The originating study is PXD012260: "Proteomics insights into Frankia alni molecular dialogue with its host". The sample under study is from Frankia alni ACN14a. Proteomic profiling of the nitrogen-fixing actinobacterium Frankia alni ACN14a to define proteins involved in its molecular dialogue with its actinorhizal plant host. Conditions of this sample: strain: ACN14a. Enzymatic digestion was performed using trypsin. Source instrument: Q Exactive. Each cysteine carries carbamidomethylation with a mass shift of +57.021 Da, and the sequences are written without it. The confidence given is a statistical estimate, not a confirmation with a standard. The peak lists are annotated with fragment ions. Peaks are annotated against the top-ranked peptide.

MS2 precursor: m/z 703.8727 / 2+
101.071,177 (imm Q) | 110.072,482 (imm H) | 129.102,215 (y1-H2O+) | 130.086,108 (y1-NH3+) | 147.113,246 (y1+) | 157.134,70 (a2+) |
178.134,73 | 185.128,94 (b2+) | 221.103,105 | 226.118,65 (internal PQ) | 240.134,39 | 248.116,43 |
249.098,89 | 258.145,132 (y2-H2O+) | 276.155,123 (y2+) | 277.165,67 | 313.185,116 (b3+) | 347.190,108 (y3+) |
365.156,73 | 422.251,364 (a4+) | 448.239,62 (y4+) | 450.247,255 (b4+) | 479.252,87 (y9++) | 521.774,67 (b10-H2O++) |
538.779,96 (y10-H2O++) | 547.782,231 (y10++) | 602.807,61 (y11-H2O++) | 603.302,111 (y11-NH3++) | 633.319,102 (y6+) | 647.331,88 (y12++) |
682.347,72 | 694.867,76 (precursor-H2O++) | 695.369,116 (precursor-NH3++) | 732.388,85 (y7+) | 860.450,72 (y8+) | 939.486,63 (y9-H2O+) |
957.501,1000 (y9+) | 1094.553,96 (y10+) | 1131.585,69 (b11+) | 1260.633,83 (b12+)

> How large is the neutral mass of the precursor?
The value is 1405.731 Da, the product of (m/z − 1.00728) and 2.

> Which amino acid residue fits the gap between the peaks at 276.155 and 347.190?
It works out to 71.035, which fits alanine (A) (residue mass 71.037).

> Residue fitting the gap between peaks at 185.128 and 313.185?
The two peaks differ by 128.057; this matches glutamine (Q), residue mass 128.059.

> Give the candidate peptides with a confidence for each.
LAQHPQVNATAEK
Probability: 0.99
Other candidates: none found

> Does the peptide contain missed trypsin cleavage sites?
Zero missed sites.

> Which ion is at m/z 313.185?
The ion b3+ accounts for m/z 313.185: the first 3 residues (LAQ), charge 1+.

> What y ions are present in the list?
y1, y2, y3, y4, y6, y7, y8, y9, y10 and y12.